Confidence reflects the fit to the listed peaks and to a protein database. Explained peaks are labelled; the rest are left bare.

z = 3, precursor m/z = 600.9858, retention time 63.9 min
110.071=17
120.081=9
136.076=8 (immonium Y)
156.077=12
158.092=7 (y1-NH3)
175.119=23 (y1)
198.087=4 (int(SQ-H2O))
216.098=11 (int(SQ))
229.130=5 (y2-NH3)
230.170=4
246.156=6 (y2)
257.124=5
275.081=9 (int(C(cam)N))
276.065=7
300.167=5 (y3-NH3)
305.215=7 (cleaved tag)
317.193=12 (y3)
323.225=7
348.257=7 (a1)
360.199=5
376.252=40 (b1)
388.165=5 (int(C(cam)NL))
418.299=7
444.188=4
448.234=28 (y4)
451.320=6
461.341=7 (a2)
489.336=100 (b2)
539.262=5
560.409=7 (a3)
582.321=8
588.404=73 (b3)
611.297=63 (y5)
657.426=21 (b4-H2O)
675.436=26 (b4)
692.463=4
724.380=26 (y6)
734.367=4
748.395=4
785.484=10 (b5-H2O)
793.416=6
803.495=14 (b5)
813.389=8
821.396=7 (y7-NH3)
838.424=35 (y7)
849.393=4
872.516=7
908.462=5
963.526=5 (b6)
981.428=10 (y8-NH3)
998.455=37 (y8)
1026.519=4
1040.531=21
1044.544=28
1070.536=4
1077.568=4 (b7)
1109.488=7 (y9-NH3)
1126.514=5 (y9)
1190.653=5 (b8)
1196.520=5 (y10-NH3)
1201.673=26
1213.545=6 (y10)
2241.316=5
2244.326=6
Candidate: (tmtpro)-ALVSQC(cam)NLYMAAR (firm)
Modifications: a TMTpro tag on the N-terminus and carbamidomethylation on C6
Elemental formula: C71[13C]7H130N20[15N]2O22S2
Calculated mass: 1799.9347 Da
Error: +0.5 ppm
Precursor neutral mass: 1799.936 Da
Order taken from the database: none

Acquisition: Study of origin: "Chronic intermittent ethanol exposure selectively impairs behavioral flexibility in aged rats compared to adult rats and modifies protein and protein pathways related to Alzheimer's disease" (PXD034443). In terms of species, the sample is from Rattus norvegicus. Experimental condition: material: hippocampus; time: aged (70 weeks old at start); tmt mix: ethanol gavage and water gavage rats; fraction: 12. Cleaved with trypsin. The data come from Q Exactive HF.